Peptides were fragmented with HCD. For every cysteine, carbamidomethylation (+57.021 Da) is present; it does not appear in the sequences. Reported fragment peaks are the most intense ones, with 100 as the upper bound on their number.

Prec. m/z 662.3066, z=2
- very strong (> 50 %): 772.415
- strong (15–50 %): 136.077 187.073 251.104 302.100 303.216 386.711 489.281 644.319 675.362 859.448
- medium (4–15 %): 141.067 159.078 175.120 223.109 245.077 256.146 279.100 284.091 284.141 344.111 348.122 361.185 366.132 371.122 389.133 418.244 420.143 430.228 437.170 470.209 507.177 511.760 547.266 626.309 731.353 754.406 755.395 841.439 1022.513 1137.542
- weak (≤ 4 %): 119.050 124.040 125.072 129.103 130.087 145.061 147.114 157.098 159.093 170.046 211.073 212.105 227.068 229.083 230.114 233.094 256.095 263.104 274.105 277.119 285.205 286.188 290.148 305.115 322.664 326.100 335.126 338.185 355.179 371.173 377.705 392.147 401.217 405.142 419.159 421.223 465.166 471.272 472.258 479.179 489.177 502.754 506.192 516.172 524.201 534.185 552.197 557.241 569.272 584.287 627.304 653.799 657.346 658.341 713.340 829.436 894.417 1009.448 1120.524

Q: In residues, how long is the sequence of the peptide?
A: Residues: 11.

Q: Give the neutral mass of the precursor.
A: It comes to 1322.599 Da, via (m/z − 1.00728) × 2.

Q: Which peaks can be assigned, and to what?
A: y6+ 772.415, y7+ 859.448, b3+ 302.100, y2+ 303.216, int. YS 251.104, b2+ 187.073, y6++ 386.711, Imm-Y 136.077, y4+ 489.281, y5+ 675.362, a2+ 159.078, y8+ 1022.513, a4+ 437.170, int. PW 284.141, int. PWAD 470.209, y7++ 430.228, int. DY 279.100, y6-NH3+ 755.395, y9+ 1137.542, int. DYS 366.132, y6-H2O+ 754.406, y3+ 418.244, int. PWADR 626.309, b3-H2O+ 284.091, int. PW-CO 256.146, y8++ 511.760, int. ED 245.077, y7-H2O+ 841.439, int. DYS-H2O 348.122, int. YS-CO 223.109, b5+ 552.197, int. ED-H2O 227.068, y9++ 569.272, a3+ 274.105, y2-NH3+ 286.188, b5-H2O+ 534.185, y1-H2O+ 129.103, Imm-W 159.093, y7-H2O++ 421.223, int. PWA 355.179, y4-H2O+ 471.272, a5+ 524.201, b4+ 465.166, y8-H2O++ 502.754, prec-NH3++ 653.799, int. YS-H2O 233.094, y5-NH3+ 658.341, y4-NH3+ 472.258, y6-H2O++ 377.705, y1+ 147.114, y5++ 338.185, int. SPW 371.173, y3-NH3+ 401.217, y2-H2O+ 285.205, y9-NH3+ 1120.524, y5-H2O+ 657.346, y1-NH3+ 130.087

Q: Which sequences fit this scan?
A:
1) GEDYSPWADRK, very strong, 99%

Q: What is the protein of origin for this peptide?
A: BAR/IMD domain-containing adapter protein 2 (BAIAP2, Q9UQB8), residues 307 to 317.